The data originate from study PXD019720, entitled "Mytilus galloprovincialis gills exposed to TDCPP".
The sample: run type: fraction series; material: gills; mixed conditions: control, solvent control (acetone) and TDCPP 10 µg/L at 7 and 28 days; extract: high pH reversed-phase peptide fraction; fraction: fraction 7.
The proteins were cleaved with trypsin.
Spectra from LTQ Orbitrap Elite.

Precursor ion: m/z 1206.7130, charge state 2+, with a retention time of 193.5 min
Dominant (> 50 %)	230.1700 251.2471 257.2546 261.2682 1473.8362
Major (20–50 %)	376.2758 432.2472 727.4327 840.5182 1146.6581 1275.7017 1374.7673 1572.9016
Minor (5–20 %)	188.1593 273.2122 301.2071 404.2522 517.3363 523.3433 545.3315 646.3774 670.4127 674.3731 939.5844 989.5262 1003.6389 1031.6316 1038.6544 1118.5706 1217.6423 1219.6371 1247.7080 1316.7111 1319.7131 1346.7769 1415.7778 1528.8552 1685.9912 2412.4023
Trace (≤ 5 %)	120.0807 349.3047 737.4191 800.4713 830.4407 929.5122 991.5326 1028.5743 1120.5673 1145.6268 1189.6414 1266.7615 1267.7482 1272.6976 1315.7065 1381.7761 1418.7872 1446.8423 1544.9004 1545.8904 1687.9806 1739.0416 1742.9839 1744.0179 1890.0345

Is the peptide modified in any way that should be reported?
Yes, the following: a TMT 6/10/11-plex tag on the N-terminus, a TMT 6/10/11-plex tag on K5 and a TMT 6/10/11-plex tag on K15.

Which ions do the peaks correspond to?
376.28 y_1 +K[+229.1629], 523.34 y_2 +F, 670.41 y_3 +F, 727.43 y_4 +G, 840.52 y_5 +I, 939.58 y_6 +V, 1038.65 y_7 +V, 1266.76 y_9 +EV, 1739.04 y_11 +K[+229.1629]D, 301.21 b_1 +[+229.1629]-A, 432.25 b_2 +M, 545.33 b_3 +I, 674.37 b_4 +E, 1031.63 b_5 +K[+229.1629], 1146.66 b_6 +D, 1275.70 b_7 +E, 1374.77 b_8 +V, 1473.84 b_9 +V, 737.42 b_9(2+), 1572.90 b_10 +V, 1685.99 b_11 +I, 273.21 a_1, 404.25 a_2, 517.34 a_3, 646.38 a_4, 1003.64 a_5, 1247.71 a_7, 1346.78 a_8, 1544.90 a_10, 2412.40 prec, 120.08 imm F, 230.17 cleaved tag, 1545.89 a_10 iso1

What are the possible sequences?
  [+229.1629]-AMIEK[+229.1629]DEVVVIGFFK[+229.1629] (confidence 99%)

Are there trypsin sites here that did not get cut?
1, located after K5.

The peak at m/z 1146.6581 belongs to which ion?
m/z: 1146.6581 | Ion: b_6 | Description: the first 6 residues (AMIEKD), charge 1+